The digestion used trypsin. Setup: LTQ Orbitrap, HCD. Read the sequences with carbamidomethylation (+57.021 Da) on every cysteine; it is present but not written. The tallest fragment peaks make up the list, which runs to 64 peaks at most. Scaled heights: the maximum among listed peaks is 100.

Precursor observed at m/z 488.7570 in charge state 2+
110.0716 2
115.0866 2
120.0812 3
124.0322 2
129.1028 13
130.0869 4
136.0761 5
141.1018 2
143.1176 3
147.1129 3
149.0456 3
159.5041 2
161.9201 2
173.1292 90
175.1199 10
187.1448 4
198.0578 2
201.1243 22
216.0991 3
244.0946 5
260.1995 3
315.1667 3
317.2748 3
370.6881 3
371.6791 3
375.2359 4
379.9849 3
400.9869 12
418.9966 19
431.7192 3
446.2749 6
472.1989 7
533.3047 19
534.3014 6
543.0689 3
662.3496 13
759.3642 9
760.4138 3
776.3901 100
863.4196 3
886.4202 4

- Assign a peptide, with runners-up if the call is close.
  * TVNESASLR (99%)

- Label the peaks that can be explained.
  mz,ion
173.1292,a2
175.1199,y1
201.1243,b2
216.0991,internal NE-CO
244.0946,internal NE
315.1667,b3
375.2359,y3
446.2749,y4
533.3047,y5
662.3496,y6
759.3642,y7-NH3
776.3901,y7